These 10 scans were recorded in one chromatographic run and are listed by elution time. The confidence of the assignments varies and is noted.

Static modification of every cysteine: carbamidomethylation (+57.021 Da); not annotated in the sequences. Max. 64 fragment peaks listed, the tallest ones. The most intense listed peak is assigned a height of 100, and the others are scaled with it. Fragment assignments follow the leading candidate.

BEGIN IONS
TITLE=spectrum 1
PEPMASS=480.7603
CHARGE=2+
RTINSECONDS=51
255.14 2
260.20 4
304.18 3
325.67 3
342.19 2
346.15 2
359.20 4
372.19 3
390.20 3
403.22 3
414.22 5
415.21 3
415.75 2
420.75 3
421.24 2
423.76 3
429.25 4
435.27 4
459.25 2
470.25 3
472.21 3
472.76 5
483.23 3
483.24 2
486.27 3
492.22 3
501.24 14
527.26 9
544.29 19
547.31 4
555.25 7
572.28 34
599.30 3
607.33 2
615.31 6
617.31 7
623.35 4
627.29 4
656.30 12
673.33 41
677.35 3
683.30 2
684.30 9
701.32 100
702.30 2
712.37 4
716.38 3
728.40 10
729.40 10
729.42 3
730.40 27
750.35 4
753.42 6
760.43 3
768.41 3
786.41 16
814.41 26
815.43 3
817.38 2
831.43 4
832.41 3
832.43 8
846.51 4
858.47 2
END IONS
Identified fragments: y2 +LK at 260.20, y5 +SAE at 547.31, b4 at 501.24, b5 +A at 572.28, b6 +E at 701.32, b7 +L at 814.41, b4-H2O at 483.23, b5-NH3 at 555.25, b6-NH3 at 684.30, a6 at 673.33, a7 at 786.41
Potential peptides: {"RQESAELK": 0.70}
Another precursor seems to contribute: HALIHQDK [z=2] - y3 at 390.20, b4 at 435.27, y4 at 527.26, y6 at 753.42

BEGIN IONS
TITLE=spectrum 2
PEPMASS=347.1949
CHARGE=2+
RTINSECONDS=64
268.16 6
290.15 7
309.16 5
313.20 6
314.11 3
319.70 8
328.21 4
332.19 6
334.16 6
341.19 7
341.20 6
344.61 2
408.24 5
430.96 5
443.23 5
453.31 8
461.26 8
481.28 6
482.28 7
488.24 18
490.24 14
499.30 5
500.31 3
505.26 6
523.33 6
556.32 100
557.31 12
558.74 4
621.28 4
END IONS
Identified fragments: y5 at 499.30, y6 +G at 556.32, y5-NH3 at 482.28, GLP internal at 268.16
Potential peptides: {"HGLPGGR": 0.35}

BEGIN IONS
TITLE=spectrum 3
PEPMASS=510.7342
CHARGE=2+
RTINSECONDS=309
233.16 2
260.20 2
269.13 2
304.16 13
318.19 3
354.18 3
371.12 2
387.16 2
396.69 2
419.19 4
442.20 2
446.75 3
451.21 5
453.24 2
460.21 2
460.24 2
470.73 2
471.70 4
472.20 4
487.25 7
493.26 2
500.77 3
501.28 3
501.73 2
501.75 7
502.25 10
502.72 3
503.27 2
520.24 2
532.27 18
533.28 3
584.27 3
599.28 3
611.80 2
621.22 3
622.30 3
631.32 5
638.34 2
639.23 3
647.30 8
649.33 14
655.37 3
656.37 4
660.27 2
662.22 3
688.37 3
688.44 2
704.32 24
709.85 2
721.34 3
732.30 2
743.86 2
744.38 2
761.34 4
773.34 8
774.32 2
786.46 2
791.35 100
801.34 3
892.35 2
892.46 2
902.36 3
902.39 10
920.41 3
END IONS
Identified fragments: -
Potential peptides: unassigned

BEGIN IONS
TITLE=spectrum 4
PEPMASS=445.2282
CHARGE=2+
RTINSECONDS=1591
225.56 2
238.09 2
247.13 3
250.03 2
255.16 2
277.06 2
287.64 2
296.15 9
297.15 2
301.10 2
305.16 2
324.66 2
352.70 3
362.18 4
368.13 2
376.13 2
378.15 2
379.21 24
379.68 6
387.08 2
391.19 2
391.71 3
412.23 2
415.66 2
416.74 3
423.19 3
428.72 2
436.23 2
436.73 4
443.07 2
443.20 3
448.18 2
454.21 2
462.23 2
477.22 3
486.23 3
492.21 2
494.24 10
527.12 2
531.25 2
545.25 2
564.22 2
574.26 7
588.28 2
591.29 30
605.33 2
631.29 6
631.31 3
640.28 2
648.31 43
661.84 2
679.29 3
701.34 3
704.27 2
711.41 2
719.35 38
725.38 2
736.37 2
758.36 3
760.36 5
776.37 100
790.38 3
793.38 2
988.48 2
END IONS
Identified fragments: y3 +GFR at 379.21, y4 +D at 494.24, y5 +P at 591.29, y5(2+) at 296.15, y6 +G at 648.31, y6(2+) at 324.66, y7 +A at 719.35, y8 +G at 776.37, y2-NH3 at 305.16, y3-NH3 at 362.18, y5-NH3 at 574.26, y5-NH3(2+) at 287.64, y6-NH3 at 631.29, y7-H2O at 701.34, y8-H2O at 758.36, y8-H2O(2+) at 379.68, parent-H2O(2+) at 436.23
Potential peptides: {"LGAGPDGFR": 0.98}
Order taken from the database: G7-R9

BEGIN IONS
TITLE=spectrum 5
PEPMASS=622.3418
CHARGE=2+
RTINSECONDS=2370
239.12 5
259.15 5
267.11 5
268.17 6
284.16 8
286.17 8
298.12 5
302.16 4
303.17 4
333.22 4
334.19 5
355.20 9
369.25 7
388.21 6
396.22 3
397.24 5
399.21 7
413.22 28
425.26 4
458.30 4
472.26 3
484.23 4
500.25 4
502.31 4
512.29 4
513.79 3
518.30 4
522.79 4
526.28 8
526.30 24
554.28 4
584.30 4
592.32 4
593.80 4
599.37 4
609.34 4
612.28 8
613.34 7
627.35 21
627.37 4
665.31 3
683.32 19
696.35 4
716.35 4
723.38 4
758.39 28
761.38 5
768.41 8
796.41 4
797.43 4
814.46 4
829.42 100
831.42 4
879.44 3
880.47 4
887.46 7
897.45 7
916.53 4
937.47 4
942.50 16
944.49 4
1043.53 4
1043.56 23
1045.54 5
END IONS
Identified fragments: y3 +HEK at 413.22, y4 +L at 526.30, y5 +T at 627.35, y6 +M at 758.39, y7 +A at 829.42, y8 +I at 942.50, y9 +T at 1043.56, y5-H2O at 609.34, b3-H2O at 284.16, b4-H2O at 397.24, parent-H2O(2+) at 613.34, TIA-H2O internal at 268.17, TIA internal at 286.17
Potential peptides: {"SLTIAMTLHEK": 0.99}
Order taken from the database: S1-L2, H9-K11

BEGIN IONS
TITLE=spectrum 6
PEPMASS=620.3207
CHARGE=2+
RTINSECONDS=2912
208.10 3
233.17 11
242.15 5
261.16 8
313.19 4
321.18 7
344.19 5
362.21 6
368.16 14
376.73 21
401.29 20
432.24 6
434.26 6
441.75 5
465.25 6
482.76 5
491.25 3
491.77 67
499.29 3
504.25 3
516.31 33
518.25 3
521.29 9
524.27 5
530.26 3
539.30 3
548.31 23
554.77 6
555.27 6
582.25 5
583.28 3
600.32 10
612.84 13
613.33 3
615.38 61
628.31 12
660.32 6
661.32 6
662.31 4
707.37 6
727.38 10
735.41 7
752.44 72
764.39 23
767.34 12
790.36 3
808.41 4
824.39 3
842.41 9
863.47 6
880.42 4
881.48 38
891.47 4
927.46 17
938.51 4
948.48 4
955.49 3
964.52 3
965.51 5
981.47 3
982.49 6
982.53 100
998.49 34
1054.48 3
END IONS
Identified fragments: y3 +SSK at 321.18, y4 +L at 434.26, y5 +S at 521.29, y6 +W at 707.37, y7 +G at 764.39, y8 +Y at 927.46, y9 +A at 998.49, b2 +LQ at 242.15, b3 +A at 313.19, y9-NH3 at 981.47, y10-H2O(2+) at 554.77, y10-H2O(2+) iso1 at 555.27
Potential peptides: {"LQAYGWSLSSK": 0.95}
Order taken from the database: L1-Q2, S9-K11

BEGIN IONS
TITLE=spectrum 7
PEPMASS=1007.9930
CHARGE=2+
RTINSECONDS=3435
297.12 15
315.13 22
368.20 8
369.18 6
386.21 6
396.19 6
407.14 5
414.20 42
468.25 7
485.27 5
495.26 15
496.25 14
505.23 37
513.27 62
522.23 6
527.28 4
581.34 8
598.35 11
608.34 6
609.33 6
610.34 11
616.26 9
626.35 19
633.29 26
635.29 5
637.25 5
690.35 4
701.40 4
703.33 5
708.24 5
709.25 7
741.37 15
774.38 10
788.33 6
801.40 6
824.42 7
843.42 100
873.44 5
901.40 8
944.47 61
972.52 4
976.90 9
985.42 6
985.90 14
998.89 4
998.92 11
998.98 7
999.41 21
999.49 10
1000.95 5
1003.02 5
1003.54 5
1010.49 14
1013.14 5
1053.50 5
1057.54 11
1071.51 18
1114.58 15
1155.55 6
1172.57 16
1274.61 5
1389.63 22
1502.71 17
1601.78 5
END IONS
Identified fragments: -
Potential peptides: unassigned

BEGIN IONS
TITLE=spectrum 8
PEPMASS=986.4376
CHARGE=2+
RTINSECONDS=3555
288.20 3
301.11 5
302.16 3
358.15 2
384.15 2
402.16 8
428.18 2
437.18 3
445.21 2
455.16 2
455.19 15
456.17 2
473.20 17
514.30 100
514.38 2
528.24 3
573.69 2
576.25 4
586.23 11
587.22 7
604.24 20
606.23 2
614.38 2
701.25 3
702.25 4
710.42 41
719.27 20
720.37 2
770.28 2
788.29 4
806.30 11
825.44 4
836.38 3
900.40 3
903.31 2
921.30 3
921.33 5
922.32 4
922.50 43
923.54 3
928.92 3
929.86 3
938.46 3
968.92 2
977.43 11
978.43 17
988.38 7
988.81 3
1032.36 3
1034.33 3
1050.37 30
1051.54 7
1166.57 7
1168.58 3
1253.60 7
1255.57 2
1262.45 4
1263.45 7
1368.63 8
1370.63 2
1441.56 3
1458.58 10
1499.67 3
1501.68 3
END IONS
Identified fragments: y2 +IR at 288.20, y4 +PE at 514.30, y6 +PV at 710.42, y7 +D at 825.44, y8 +P at 922.50, y9 +E at 1051.54, y10 +D at 1166.57, y11 +S at 1253.60, y12 +D at 1368.63, y13 +M at 1499.67, y15(2+) +TA at 836.38, y16(2+) +Q at 900.40, y17(2+) +G at 928.92, b4-NH3 at 384.15, b5-NH3 at 455.19, b6-NH3 at 586.23, b7-NH3 at 701.25, b8-NH3 at 788.29, b9-NH3 at 903.31, b10-NH3 at 1032.36, parent-NH3(2+) at 977.43
Potential peptides: {"NGQTAMDSDEPDPVPEIR via the M+1 peak": 0.90}
Order taken from the database: T4-A5, P13-V14, P15-E16, I17-R18

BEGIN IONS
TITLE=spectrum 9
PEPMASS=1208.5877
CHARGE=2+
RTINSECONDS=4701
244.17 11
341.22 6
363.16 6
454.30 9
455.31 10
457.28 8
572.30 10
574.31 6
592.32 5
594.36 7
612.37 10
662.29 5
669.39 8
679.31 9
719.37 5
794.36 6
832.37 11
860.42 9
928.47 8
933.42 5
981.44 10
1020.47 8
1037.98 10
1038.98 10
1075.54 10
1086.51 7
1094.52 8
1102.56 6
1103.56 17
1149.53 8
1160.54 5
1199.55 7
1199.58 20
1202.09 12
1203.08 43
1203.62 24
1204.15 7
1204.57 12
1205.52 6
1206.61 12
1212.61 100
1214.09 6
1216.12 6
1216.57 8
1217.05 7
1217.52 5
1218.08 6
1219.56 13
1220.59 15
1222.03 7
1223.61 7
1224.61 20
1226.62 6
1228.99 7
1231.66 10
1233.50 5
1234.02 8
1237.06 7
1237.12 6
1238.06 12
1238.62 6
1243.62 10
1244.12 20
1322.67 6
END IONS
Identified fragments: -
Potential peptides: no reliable match

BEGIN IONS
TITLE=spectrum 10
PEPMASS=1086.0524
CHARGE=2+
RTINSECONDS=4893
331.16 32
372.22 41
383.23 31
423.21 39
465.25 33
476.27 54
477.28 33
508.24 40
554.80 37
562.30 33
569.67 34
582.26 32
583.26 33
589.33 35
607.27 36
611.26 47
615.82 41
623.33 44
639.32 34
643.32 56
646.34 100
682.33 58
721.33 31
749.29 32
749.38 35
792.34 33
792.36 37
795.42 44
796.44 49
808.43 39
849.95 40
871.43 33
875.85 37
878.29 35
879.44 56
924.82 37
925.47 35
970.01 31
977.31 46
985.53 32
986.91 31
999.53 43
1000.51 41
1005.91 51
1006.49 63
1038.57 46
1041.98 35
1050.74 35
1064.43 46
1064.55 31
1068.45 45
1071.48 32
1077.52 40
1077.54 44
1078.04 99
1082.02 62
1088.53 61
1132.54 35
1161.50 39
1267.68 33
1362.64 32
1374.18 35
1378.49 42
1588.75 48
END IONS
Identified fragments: y4 at 476.27, y5 +F at 623.33, y7 +AT at 795.42, b3 +KSD at 331.16, b5 +FE at 607.27, b7 +GQ at 792.36, b9 +LT at 1006.49, parent-NH3(2+) at 1077.54, parent-NH3(2+) iso1 at 1078.04
Potential peptides: {"KSDFEGQLTQLEATFTLDK": 0.70}

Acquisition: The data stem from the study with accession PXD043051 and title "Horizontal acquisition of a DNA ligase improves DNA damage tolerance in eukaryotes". This sample is of Adineta vaga origin. Sample conditions: material: whole animal soluble protein extract. Digestion of the proteins employed trypsin. Instrument: timsTOF Pro.